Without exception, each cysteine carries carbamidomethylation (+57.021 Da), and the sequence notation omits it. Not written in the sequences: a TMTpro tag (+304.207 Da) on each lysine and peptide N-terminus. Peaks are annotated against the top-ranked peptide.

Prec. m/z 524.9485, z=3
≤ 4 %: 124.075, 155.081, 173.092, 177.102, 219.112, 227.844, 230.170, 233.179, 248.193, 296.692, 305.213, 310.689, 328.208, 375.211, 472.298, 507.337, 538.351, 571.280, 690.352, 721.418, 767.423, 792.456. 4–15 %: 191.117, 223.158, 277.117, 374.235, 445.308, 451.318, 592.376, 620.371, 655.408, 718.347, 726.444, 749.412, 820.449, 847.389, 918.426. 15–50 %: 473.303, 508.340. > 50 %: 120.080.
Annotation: y(1) (451.318), y(2) (508.340), y(3) (655.408), y(3) 2+ (328.208), y(4) (726.444), b(2) (571.280), b(3) (718.347), b(4) (847.389), b(5) (918.426), b(2)-H3PO4 (473.303), b(3)-H3PO4 (620.371), b(4)-H3PO4 (749.412), b(5)-H3PO4 (820.449), a(3) (690.352), internal-AF-CO (191.117), internal-AF (219.112), internal-FE (277.117), immonium F (120.080), intact tag (305.213)
First choice: S(+79.97)VFEAFGK
How sure: 99%
Could also be: none found
Chemical formula: C58[13C]14H112N11[15N]4O21P | Calculated monoisotopic mass: 1571.8246 Da | Precursor mass error: -0.6 ppm | Intensity explained: 82% | Bond coverage: 6 of 7

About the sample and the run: Species: Homo sapiens. The sample: method: TMTpro 18-plex, Orbitrap HCD MS2. Digestion enzyme: trypsin. The fragments were produced by HCD.